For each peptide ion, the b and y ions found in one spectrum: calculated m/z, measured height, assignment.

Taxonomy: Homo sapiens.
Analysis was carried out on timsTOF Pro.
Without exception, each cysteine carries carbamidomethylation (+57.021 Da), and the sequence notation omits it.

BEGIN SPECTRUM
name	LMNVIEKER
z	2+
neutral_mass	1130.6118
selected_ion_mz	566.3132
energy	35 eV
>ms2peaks
    359.17;742 <b3+>
    432.26;547 <y3+>
    458.24;516 <b4+>
    561.30;132 <y4+>
    674.38;1000 <y5+>
    773.45;358 <y6+>
    887.49;497 <y7+>
END SPECTRUM

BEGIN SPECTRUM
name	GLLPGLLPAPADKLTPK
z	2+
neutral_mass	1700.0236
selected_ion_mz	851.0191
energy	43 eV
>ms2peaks
    345.21;307 <y3+>
    381.25;1000 <b4+>
    438.27;458 <b5+>
    551.36;380 <b6+>
    586.39;279 <y5+>
    664.44;285 <b7+>
    701.42;330 <y6+>
    761.49;380 <b8+>
    869.51;212 <y8+>
    1037.60;413 <y10+>
    1150.68;441 <y11+>
    1356.82;324 <b14+>
END SPECTRUM

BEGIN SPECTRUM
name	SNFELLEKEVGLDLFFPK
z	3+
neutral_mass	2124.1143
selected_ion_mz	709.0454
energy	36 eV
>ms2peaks
    244.17;878 <y2+>
    349.15;593 <b3+>
    391.23;457 <y3+>
    478.19;479 <b4+>
    538.30;357 <y4+>
    591.28;364 <b5+>
    595.31;550 <b10++>
    623.82;521 <b11++>
    646.87;622 <y11++>
    651.39;314 <y5+>
    711.39;664 <y12++>
    766.41;521 <y6+>
    767.93;650 <y13++>
    824.47;1000 <y14++>
    833.40;393 <b7+>
    879.50;407 <y7+>
    936.52;650 <y8+>
    941.49;243 <b16++>
    961.50;421 <b8+>
    962.53;679 <y16++>
    1035.59;557 <y9+>
    1090.54;571 <b9+>
    1421.77;393 <y12+>
END SPECTRUM

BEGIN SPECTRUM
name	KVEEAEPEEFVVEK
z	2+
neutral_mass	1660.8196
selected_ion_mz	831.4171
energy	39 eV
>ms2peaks
    276.16;771 <y2+>
    375.22;1000 <y3+>
    486.26;211 <b4+>
    557.29;651 <b5+>
    621.36;963 <y5+>
    686.34;449 <b6+>
    912.43;395 <b8+>
    976.50;440 <y8+>
    1105.54;395 <y9+>
    1176.58;321 <y10+>
    1188.54;220 <b10+>
END SPECTRUM

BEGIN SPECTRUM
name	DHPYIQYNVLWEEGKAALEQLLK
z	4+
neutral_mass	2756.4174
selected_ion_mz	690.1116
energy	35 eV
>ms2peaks
    377.68;557 <b6++>
    513.21;115 <b4+>
    565.77;276 <b9++>
    600.35;104 <y11++>
    626.29;1000 <b5+>
    630.38;375 <y5+>
    664.87;573 <y12++>
    754.35;630 <b6+>
    757.91;781 <y13++>
    814.46;609 <y14++>
    814.50;391 <y7+>
    844.39;198 <b13++>
    885.54;266 <y8+>
    917.42;260 <b7+>
    921.01;328 <y16++>
    1002.54;448 <y17++>
    1013.64;104 <y9+>
    1031.46;438 <b8+>
    1130.53;339 <b9+>
    1429.69;47 <b11+>
END SPECTRUM

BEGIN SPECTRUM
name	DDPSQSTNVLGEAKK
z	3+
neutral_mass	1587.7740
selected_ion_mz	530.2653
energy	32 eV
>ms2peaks
    231.06;340 <b2+>
    275.21;404 <y2+>
    328.11;383 <b3+>
    346.24;319 <y3+>
    429.76;1000 <y8++>
    475.29;410 <y4+>
    532.31;941 <y5+>
    630.24;388 <b6+>
    631.34;670 <y12++>
    645.39;627 <y6+>
    744.46;239 <y7+>
    858.50;314 <y8+>
    1046.58;426 <y10+>
END SPECTRUM

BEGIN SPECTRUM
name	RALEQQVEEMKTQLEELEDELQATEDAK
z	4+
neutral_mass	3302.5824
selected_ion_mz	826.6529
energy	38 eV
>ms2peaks
    333.18;381 <y3+>
    341.23;547 <b3+>
    363.70;579 <b6++>
    381.69;390 <y7++>
    413.23;399 <b7++>
    438.23;354 <y8++>
    462.22;448 <y4+>
    470.27;296 <b4+>
    542.28;529 <b9++>
    563.27;1000 <y5+>
    598.33;269 <b5+>
    634.30;605 <y6+>
    722.37;354 <b12++>
    726.39;628 <b6+>
    762.36;386 <y7+>
    786.40;484 <b13++>
    810.37;301 <y14++>
    825.46;422 <b7+>
    842.94;435 <b14++>
    866.91;292 <y15++>
    875.45;542 <y8+>
    907.46;439 <b15++>
    954.50;202 <b8+>
    971.98;507 <b16++>
    1004.49;502 <y9+>
    1028.52;381 <b17++>
    1083.54;94 <b9+>
    1093.04;251 <b18++>
    1119.52;368 <y10+>
    1150.56;215 <b19++>
    1214.58;448 <b10+>
    1215.08;493 <b20++>
    1248.56;170 <y11+>
    1271.62;413 <b21++>
    1361.64;81 <y12+>
END SPECTRUM